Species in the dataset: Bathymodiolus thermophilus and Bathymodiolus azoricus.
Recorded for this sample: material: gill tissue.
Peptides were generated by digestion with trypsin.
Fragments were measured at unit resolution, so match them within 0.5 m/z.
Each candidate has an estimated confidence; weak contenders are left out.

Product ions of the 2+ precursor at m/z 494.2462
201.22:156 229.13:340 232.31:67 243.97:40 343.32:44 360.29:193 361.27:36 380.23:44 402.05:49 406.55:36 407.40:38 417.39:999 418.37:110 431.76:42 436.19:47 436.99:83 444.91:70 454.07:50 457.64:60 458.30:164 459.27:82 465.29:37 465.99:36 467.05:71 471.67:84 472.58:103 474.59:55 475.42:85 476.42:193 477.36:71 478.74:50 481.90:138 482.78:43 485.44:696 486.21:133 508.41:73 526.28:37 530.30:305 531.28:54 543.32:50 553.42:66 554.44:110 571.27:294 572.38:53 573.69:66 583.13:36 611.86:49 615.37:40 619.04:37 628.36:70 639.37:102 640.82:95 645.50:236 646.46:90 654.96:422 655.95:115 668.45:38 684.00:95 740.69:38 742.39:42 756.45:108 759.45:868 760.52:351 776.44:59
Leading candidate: VENDLGGAGR
Confidence in the match: almost certain, 99%
Chemical formula: C39H66N14O16
Calculated mass: 986.4781 Da
Share of listed intensity explained: 63%
Bond coverage: 6 of 9
Observed mass: 986.478 Da
Residues whose order the peaks leave open: V1-E2, G7-A8, G9-R10
Interpreted peaks: a2 201.22, b2 229.13, y2 232.31, y4 360.29, y4 13C 361.27, y5 417.39, y5 13C 418.37, b4 458.30, prec-H2O 2+ 485.44, y6 530.30, y6 13C 531.28, b5-H2O 553.42, b5-NH3 554.44, b5 571.27, b5 13C 572.38, y7 645.50, y7 13C 646.46, b7-NH3 668.45, y8-NH3 742.39, b8 756.45, y8 759.45, y8 13C 760.52